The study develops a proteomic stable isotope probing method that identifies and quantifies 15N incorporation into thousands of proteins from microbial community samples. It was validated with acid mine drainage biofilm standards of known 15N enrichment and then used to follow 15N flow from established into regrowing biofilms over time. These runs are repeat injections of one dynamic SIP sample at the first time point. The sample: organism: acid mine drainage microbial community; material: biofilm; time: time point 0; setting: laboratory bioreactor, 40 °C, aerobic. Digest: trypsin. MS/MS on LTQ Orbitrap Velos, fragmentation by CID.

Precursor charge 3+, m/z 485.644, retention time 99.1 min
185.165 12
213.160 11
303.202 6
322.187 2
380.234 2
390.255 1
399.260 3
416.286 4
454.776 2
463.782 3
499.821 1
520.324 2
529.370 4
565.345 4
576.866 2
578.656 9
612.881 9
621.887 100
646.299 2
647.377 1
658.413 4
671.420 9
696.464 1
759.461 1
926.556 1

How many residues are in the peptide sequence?
Residues: 13.

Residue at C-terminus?
The residue is lysine (K).

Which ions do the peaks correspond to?
303.202 (y3 +GVK), 416.286 (y4 +L), 529.370 (y5 +L), 658.413 (y6 +E), 759.461 (y7 +T), 380.234 (y7(2+)), 565.345 (y10(2+) +KEL), 621.887 (y11(2+) +L), 671.420 (y12(2+) +V), 213.160 (b2 +IV), 696.464 (b6), 399.260 (b7(2+) +T), 926.556 (b8 +E), 463.782 (b8(2+)), 520.324 (b9(2+) +L), 576.866 (b10(2+) +L), 612.881 (y11-H2O(2+)), 390.255 (b7-H2O(2+)), 454.776 (b8-H2O(2+)), 185.165 (a2)

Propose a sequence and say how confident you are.
#1 IVLKELTELLGVK [very high]

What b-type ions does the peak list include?
b2, b6, b7, b8, b9 and b10.

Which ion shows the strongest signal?
The ion at m/z 621.887 is y11(2+), corresponding to the last 11 residues (LKELTELLGVK), charge 2+.

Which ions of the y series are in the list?
y3, y4, y5, y6, y7, y10, y11 and y12.